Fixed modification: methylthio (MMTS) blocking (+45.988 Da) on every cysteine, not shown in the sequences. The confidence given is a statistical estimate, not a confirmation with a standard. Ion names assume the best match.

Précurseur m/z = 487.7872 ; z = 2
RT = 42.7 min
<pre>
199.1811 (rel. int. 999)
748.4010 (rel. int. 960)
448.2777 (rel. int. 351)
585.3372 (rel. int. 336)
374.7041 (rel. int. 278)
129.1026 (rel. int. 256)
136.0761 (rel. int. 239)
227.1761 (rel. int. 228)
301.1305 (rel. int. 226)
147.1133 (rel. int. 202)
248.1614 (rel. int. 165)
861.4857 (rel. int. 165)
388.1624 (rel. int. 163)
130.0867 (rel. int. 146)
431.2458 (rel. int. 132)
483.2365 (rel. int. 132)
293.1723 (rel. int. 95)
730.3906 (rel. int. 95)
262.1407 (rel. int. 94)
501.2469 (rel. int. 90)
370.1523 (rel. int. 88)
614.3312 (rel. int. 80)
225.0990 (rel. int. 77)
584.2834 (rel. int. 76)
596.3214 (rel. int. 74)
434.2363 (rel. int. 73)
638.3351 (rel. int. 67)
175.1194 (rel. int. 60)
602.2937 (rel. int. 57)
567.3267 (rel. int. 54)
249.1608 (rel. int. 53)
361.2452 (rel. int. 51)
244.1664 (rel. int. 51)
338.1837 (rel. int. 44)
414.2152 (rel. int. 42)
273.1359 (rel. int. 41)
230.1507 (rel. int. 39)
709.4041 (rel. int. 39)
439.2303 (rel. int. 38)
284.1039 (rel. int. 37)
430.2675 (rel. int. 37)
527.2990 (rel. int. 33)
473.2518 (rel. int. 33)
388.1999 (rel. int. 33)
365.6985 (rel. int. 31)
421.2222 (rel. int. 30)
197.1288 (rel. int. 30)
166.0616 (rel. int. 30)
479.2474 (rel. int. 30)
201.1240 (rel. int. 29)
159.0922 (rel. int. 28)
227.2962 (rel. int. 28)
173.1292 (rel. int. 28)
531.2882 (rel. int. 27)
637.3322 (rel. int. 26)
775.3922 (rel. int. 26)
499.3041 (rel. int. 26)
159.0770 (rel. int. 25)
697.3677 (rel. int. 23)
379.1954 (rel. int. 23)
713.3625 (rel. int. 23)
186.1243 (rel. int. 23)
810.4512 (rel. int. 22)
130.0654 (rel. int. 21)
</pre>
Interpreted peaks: y1-H2O 129.10 | y1-NH3 130.09 | immonium Y 136.08 | y1 147.11 | int SI-CO 173.13 | a2 199.18 | int SI 201.12 | int HS 225.10 | b2 227.18 | y2-H2O 230.15 | y2 248.16 | int YH-CO 273.14 | y5 2+ 293.17 | int YH 301.13 | int HSI 338.18 | y3 361.25 | y6-H2O 2+ 365.70 | int YHS-H2O 370.15 | y6 2+ 374.70 | int YHS 388.16 | int IYH 414.22 | y4-H2O 430.27 | y7 2+ 431.25 | int HSIT 439.23 | y4 448.28 | a4 499.30 | int IYHS 501.25 | b4 527.30 | y5-H2O 567.33 | y5 585.34 | b5-H2O 596.32 | b5 614.33 | b6-H2O 709.40 | y6-H2O 730.39 | y6 748.40 | b7-H2O 810.45 | y7 861.49
Ranking: {"LIYHSITK": "99%"}
Elemental formula: C46H75N11O12; Monoisotopic mass: 973.5597 Da; Mass error: +0.2 ppm; Cleavages seen: 7 of 7; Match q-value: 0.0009; Neutral mass: 973.560 Da; Specificity: one end was not made by the enzyme

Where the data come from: The sample derives from Arabidopsis thaliana. Conditions of this sample: strain: Col-0; material: seedlings, 7-day-old; extract: streptavidin pull-down of biotinylated proteins, on-bead trypsin digest. Digestion protease: trypsin. Data were collected with HCD fragmentation on Orbitrap Exploris 480.